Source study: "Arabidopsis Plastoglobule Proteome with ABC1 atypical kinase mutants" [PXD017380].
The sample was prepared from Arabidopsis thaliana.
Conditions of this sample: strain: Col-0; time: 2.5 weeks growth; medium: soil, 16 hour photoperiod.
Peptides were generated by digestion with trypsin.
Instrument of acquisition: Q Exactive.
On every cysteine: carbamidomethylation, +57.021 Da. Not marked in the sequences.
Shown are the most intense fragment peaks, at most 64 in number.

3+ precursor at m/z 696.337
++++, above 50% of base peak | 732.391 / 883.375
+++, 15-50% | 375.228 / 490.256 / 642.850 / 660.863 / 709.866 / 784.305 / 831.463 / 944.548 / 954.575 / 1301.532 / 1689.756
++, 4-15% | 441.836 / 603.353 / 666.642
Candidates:
* M[Oxidation]M[Oxidation]FVDQVMELVELDSLR	98%
Molecular formula: C89H147N21O30S3; Intensity explained: 52%; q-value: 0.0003; Order taken from the database: M1-Q6, M8-E9, L13-R17
Fragment assignments: 732.391 y6 | 883.375 b7 | 831.463 y7 | 944.548 y8 | 784.305 b6 | 603.353 y5